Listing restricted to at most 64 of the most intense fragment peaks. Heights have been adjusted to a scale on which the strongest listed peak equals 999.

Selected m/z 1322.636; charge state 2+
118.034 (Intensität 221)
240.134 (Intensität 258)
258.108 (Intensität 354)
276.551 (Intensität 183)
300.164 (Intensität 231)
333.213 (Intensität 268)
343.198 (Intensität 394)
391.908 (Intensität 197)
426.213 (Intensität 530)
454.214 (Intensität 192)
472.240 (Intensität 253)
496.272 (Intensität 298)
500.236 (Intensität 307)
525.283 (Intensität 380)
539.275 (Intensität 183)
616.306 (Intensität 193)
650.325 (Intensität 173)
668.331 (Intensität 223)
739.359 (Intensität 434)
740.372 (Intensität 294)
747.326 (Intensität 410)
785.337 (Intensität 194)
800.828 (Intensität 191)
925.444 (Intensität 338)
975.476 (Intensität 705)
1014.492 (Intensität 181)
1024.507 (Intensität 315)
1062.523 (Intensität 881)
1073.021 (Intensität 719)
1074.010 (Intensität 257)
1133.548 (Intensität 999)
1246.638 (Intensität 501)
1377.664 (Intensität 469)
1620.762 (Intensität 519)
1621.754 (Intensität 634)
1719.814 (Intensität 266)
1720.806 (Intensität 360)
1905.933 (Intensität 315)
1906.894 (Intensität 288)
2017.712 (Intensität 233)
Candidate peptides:
1. AEGLEPAAWVNEMIASGSTSFYSVK - 0.99
Modifications: none
Theoretical neutral mass: 2643.2527 Da
Protein match: 3-hydroxyacyl-CoA dehydrogenase NAD-binding protein (Celly_2545, F0RIL8)
Position in protein: 423-447
Residues the ladder does not order: A1-G3, L4-E5, P6-A7, N11-E12, G17-F21, S23-K25
Annotation:
- 240.13: int PAA
- 258.11: b3
- 333.21: y3
- 426.21: int PAAW
- 472.24: a5
- 496.27: y4
- 500.24: b5
- 525.28: int PAAWV
- 650.33: b7-18
- 668.33: b7
- 739.36: b8
- 925.44: b9
- 975.48: y9
- 1024.51: b10
- 1062.52: y10
- 1073.02: y20^2+
- 1133.55: y11
- 1246.64: y12
- 1377.66: y13
- 1620.76: y15
- 1621.75: y15 isotope
- 1719.81: y16
- 1720.81: y16 isotope
- 1905.93: y17

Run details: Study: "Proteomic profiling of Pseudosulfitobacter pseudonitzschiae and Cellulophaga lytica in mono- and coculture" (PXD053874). Species listed for the study: Cellulophaga lytica and Pseudosulfitobacter pseudonitzschiae. Sample conditions: material: cells from agar colonies; medium: RMAR agar (1.2% agar). Digestion was done with trypsin. Measured on Orbitrap Exploris 480 (HCD).